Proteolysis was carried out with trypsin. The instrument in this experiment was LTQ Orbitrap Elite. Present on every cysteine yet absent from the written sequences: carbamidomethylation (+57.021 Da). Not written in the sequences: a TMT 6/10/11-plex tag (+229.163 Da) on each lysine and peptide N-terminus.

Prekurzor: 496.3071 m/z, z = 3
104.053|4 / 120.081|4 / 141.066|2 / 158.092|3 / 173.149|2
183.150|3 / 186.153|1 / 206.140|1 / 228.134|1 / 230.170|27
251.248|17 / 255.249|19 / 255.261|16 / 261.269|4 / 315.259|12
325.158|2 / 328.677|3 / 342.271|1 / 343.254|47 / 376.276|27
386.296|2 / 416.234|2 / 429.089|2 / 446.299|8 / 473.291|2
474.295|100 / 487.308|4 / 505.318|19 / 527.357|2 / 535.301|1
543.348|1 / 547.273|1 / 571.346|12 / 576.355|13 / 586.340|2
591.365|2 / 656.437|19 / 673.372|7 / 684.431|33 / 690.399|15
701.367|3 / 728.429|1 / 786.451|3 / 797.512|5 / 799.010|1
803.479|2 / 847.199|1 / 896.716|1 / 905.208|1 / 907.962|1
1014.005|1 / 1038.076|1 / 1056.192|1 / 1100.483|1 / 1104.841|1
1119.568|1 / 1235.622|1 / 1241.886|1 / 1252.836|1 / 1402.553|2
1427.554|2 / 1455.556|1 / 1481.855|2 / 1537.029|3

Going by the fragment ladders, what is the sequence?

Charge 3+ and m/z 496.3071 put the neutral mass of the precursor at 1485.899 Da.

y series from the C-terminal end, starting value H2O + H+ (19.018):
y1 376.276: +357.258 = K(+229.16)
y2 505.318: +129.042 = E
y3 576.355: +71.037 = A
y4 690.399: +114.044 = N
y5 803.479: +113.080 = L/I
Intact peptide (MH+) less the final y ion: 683.43 = a gap, not read here

We read the b series from the N-terminus, starting from a proton (1.007):
b1 343.254: +342.247 = L/I with the terminal +229.16
b2 474.295: +131.041 = M
b3 571.346: +97.051 = P
b4 684.431: +113.085 = L/I
b5 797.512: +113.081 = L/I

So the match is LMPILNAEK, and its mass works out to 1485.899 Da. The steps do not tell L from I, so the letters chosen there are not shown by the ladders.

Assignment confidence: 0.99
Ions assigned:
104.053: imm. M
228.134: int(LN)
230.170: tag ion
315.259: a1
343.254: b1
376.276: y1
446.299: a2
474.295: b2
487.308: y2-H2O
505.318: y2
543.348: a3
571.346: b3
576.355: y3
656.437: a4
673.372: y4-NH3
684.431: b4
690.399: y4
786.451: y5-NH3
797.512: b5
803.479: y5